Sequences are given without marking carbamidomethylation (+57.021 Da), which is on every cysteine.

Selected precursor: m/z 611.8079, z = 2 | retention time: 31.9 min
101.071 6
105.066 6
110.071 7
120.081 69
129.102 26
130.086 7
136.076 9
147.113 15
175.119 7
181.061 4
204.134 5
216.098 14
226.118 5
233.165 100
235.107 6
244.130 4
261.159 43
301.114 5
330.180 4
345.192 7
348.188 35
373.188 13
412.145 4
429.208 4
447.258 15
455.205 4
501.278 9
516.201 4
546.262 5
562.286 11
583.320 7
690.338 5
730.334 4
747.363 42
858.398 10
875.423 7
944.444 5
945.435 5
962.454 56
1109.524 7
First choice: LFSQGQDVSNK (99%)
Intensity explained: 85%
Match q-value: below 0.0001
Species: Homo sapiens
Precursor neutral mass: 1221.601 Da
Residues the ladder does not order: none
Ions assigned: [(147.113, "y1"), (447.258, "y4"), (562.286, "y5"), (690.338, "y6"), (747.363, "y7"), (1109.524, "y10"), (261.159, "b2"), (348.188, "b3"), (875.423, "b8"), (962.454, "b9"), (129.102, "y1-H2O"), (130.086, "y1-NH3"), (244.130, "y2-NH3"), (730.334, "y7-NH3"), (429.208, "y8-H2O++"), (546.262, "y10-H2O++"), (330.180, "b3-H2O"), (858.398, "b8-NH3"), (944.444, "b9-H2O"), (945.435, "b9-NH3"), (233.165, "a2"), (216.098, "int SQ"), (235.107, "int FS"), (301.114, "int GQD"), (101.071, "immonium Q"), (120.081, "immonium F")]

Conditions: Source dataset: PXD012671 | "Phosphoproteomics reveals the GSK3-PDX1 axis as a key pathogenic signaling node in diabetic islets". Organisms in this study: Homo sapiens and Mus musculus. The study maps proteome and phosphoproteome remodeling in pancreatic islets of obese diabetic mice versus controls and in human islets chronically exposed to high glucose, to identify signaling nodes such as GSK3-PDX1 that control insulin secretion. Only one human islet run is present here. Recorded for this sample: material: pancreatic islets. Proteolysis: trypsin. Tandem mass spectra were obtained on Q Exactive by means of HCD fragmentation.